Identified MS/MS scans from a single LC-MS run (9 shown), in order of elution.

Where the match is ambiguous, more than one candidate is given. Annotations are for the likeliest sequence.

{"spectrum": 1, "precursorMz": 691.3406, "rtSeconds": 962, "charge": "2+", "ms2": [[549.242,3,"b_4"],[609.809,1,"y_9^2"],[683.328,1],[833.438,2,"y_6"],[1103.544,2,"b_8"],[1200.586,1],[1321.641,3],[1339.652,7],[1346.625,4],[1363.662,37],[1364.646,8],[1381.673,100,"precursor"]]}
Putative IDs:
1. YRNDQRNRPY, probability 0.90
Mods: none | Explained intensity: 64% | Precursor neutral mass: 1380.667 Da

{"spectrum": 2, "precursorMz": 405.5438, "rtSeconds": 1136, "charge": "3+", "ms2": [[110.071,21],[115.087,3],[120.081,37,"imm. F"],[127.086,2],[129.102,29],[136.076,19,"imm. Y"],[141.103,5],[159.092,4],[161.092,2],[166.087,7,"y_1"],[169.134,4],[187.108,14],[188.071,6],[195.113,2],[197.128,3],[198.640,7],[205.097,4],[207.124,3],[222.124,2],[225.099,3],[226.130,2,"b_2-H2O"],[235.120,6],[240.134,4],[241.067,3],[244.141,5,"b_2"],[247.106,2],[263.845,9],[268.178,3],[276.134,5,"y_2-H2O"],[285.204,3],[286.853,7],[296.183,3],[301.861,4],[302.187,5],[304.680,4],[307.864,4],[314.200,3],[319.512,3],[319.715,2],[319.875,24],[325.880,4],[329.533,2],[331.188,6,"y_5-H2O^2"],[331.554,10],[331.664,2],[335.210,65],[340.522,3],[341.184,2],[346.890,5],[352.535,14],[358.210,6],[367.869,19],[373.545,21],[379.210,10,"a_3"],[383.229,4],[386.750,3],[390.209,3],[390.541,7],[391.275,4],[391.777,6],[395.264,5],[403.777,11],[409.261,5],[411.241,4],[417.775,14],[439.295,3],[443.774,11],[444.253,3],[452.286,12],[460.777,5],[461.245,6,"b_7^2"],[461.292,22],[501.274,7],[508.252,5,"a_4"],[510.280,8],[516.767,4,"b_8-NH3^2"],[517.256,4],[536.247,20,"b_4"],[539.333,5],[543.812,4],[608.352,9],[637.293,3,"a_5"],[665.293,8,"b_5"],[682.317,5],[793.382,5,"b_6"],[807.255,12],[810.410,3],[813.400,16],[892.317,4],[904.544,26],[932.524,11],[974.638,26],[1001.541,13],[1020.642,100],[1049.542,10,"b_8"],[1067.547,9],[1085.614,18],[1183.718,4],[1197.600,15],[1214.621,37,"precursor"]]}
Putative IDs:
1. RSYEEKKQF, probability 0.90
Mods: none | Explained intensity: 20% | Precursor neutral mass: 1213.610 Da

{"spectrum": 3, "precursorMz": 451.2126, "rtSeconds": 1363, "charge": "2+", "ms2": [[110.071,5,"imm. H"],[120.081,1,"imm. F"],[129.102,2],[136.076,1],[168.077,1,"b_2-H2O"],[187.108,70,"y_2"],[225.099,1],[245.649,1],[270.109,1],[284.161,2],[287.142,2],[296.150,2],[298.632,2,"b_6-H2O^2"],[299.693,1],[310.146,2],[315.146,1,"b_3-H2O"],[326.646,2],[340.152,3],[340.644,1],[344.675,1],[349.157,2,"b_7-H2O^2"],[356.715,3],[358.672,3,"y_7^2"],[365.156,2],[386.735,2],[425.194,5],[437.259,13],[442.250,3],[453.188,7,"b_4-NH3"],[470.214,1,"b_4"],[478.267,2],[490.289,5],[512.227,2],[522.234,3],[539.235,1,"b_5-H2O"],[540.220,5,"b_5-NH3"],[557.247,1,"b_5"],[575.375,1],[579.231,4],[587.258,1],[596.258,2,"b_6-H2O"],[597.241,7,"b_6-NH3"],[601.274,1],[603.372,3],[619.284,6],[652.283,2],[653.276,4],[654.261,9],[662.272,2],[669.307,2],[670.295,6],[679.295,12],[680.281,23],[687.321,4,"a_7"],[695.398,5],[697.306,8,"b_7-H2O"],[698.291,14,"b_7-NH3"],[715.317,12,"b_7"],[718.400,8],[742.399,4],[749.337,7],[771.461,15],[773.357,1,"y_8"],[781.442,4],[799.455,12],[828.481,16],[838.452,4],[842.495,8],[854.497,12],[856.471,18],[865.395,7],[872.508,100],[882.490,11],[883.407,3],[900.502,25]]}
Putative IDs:
1. QGFHSGTPA, probability 0.99
Mods: none | Explained intensity: 27% | Precursor neutral mass: 900.411 Da
Looks chimeric with: DATHPPPPA, 2+, precursor 451.72. Ions: 284.161 [y_3], 478.267 [y_5], 522.234 [b_5], 619.284 [b_6]

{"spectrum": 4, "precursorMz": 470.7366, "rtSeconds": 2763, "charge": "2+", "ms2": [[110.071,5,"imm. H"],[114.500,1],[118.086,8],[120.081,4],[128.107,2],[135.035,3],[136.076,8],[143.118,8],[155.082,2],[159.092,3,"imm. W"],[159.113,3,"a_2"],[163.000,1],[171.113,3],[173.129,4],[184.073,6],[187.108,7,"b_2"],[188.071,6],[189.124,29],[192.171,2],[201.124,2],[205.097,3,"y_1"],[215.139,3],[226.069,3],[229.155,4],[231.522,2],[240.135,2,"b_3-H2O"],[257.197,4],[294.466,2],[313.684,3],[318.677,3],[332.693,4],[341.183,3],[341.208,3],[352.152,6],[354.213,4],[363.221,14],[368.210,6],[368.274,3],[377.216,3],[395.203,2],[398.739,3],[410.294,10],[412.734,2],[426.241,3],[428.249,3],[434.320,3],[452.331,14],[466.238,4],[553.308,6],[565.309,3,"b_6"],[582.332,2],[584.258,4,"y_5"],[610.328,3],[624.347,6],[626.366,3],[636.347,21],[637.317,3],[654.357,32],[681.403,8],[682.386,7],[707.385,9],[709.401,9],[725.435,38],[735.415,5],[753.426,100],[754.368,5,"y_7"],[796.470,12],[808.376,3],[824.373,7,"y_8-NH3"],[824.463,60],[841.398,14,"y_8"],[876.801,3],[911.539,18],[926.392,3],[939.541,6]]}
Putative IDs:
1. VSAVHANGW, probability 0.90
Mods: none | Explained intensity: 9% | Precursor neutral mass: 939.459 Da

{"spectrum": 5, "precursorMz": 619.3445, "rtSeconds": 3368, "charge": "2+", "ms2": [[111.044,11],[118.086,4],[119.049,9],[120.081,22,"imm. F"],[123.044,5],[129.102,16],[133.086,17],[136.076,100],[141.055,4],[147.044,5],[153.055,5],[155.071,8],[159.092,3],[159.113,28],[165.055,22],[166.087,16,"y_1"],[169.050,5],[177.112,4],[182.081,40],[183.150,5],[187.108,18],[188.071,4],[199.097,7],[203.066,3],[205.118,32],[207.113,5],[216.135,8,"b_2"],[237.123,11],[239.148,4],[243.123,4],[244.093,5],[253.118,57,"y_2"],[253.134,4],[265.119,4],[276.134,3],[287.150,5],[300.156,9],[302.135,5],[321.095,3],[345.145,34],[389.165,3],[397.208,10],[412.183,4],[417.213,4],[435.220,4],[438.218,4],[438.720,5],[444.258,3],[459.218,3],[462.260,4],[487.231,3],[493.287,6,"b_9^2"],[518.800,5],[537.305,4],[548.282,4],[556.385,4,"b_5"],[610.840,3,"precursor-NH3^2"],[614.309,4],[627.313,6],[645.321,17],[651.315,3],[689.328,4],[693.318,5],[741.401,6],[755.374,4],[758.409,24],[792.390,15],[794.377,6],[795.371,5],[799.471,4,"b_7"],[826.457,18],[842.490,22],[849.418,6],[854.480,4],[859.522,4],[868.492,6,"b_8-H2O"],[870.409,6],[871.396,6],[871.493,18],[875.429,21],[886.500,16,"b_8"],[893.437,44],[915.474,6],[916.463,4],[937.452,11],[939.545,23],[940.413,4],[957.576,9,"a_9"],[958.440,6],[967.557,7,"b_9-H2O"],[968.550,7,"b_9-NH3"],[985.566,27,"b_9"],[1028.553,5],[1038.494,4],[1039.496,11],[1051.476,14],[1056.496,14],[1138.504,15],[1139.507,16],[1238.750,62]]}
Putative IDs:
1. KSKVLNESVSF, probability 0.99
Mods: none | Explained intensity: 17% | Precursor neutral mass: 1236.674 Da
Looks chimeric with: VSDSKQFTYY, 2+, precursor 619.29. Ions: 182.081 [y_1], 187.108 [b_2], 302.135 [b_3], 345.145 [y_2], 389.165 [b_4], 645.321 [b_6], 792.390 [b_7], 849.418 [y_6], 893.437 [b_8], 1051.476 [y_8], 1056.496 [b_9], 1138.504 [y_9]

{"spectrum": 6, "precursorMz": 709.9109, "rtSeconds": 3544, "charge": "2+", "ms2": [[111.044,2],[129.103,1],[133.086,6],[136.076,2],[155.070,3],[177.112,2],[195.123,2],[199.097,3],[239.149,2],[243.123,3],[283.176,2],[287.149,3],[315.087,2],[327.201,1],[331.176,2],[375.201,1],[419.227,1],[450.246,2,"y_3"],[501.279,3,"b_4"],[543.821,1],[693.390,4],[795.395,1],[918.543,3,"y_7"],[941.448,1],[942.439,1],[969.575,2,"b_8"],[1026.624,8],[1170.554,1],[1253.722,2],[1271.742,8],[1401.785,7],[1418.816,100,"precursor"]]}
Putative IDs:
1. RTKDLIIEQRF, probability 0.90
Mods: none | Explained intensity: 60% | Precursor neutral mass: 1417.807 Da

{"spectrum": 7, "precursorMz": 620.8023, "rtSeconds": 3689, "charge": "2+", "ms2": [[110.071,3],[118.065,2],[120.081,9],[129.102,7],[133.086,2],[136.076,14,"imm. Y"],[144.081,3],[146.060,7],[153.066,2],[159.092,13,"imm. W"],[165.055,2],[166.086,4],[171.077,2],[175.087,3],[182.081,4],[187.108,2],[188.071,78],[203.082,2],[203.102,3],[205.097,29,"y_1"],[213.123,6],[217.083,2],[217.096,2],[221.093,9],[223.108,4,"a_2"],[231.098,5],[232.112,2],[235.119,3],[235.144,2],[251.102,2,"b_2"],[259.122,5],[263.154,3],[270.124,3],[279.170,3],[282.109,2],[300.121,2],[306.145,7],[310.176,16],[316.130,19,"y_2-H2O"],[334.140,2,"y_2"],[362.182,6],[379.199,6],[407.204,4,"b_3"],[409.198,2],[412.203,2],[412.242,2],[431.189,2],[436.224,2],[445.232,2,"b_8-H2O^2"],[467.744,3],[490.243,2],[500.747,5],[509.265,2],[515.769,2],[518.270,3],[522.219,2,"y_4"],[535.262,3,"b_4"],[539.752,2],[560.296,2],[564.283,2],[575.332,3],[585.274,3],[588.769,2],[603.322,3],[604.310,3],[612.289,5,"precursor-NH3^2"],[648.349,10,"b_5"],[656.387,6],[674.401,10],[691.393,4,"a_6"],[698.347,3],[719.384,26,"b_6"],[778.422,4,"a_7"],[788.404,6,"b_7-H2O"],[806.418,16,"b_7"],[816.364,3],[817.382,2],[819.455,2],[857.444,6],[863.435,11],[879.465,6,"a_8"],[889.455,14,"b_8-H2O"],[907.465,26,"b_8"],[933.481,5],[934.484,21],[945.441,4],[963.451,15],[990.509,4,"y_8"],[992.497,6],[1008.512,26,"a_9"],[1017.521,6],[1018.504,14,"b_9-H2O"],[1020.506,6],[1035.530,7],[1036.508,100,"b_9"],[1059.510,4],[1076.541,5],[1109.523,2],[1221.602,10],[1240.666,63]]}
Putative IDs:
1. YSRQLASTEW, probability 0.99
Mods: none | Explained intensity: 43% | Precursor neutral mass: 1239.590 Da

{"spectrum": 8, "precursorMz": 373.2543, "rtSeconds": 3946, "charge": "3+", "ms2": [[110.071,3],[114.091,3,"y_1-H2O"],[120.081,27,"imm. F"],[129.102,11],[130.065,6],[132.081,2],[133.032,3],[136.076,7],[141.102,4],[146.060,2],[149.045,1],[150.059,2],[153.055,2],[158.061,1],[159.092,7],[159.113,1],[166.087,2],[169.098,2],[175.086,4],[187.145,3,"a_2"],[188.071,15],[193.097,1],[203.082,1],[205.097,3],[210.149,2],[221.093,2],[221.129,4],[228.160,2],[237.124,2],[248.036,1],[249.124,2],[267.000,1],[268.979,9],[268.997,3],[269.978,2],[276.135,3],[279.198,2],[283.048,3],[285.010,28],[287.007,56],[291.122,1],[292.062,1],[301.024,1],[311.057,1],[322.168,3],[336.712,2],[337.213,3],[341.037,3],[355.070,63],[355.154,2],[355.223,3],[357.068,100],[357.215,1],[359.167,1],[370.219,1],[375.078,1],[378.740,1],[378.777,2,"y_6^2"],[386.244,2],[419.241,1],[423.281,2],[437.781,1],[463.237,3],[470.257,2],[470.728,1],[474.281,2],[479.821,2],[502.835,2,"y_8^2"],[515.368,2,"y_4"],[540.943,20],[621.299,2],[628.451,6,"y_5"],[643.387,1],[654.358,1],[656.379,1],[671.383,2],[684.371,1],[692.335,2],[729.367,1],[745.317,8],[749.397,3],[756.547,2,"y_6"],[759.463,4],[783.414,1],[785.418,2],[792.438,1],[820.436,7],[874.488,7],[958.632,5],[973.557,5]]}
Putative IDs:
1. LTFKLVRKI, probability 0.90
Mods: none | Explained intensity: 9% | Precursor neutral mass: 1116.741 Da

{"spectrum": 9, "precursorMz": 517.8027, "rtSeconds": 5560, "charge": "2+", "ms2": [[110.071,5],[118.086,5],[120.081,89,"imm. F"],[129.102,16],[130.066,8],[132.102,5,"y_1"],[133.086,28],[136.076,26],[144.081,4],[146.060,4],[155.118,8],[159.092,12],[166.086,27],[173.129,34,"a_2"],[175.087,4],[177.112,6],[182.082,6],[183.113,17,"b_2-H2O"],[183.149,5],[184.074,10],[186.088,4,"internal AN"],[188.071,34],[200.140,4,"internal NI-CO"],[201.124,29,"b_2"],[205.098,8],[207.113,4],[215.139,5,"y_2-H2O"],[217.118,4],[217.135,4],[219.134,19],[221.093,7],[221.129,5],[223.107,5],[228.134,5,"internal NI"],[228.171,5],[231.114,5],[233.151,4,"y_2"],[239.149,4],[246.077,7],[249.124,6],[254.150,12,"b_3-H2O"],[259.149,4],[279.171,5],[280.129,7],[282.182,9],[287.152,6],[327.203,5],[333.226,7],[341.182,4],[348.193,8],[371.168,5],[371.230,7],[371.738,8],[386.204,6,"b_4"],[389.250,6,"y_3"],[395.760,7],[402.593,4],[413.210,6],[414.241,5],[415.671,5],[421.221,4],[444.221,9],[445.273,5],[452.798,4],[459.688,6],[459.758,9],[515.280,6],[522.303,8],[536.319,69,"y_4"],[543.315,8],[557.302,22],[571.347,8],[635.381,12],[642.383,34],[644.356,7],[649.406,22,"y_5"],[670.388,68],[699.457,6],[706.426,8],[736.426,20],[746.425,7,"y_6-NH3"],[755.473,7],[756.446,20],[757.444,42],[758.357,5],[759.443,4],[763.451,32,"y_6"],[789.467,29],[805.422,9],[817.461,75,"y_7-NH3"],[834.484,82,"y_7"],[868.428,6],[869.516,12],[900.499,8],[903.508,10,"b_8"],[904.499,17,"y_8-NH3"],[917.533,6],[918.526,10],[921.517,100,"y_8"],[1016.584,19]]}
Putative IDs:
1. ISANIFRTL, probability 0.99
Mods: none | Explained intensity: 44% | Precursor neutral mass: 1033.591 Da

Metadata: Biological source: Homo sapiens. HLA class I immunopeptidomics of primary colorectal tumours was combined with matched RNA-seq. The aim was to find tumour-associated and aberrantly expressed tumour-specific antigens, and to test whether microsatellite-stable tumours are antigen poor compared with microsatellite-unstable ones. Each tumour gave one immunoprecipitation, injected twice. Conditions of this sample: material: primary tumor tissue (colon); clinical group: colorectal adenocarcinoma; extract: HLA class I peptides (W6/32 immunoprecipitation). Proteolytic digestion was not part of the sample preparation. Analysis was carried out on Orbitrap Ascend.